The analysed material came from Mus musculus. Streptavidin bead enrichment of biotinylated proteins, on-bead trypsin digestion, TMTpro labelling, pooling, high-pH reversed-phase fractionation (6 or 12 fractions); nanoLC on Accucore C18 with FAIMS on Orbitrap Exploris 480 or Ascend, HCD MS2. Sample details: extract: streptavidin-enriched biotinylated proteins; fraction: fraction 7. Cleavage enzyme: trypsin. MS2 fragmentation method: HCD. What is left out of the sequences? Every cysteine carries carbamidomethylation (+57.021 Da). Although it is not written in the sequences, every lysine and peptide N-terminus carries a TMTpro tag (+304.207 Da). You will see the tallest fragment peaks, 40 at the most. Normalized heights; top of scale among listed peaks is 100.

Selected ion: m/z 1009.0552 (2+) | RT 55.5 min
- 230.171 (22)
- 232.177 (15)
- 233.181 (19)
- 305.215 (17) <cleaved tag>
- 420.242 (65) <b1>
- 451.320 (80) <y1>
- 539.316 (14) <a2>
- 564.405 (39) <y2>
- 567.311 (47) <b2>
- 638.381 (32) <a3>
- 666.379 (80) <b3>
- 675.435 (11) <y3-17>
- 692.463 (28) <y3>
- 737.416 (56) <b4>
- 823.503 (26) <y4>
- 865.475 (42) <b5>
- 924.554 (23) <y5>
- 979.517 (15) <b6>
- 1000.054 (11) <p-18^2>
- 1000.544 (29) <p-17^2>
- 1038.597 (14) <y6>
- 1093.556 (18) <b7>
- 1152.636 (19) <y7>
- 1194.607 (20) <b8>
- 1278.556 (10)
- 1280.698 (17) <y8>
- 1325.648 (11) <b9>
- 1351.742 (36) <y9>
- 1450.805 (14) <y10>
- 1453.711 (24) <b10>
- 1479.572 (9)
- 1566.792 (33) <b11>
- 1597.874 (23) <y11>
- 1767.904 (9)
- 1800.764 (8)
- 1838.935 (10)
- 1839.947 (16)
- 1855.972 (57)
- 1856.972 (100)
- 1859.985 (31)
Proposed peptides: {"DFVAQNNTMQIK": 0.99}
Modifications: only the fixed ones
Formula: C76[13C]14H147N19[15N]4O26S
Calculated mass: 2016.0959 Da
Precursor error: -0.0 ppm
Matched intensity: 73%
Taxon: Mus musculus
Precursor neutral mass: 2016.096 Da
Order not fixed by the main ion series: none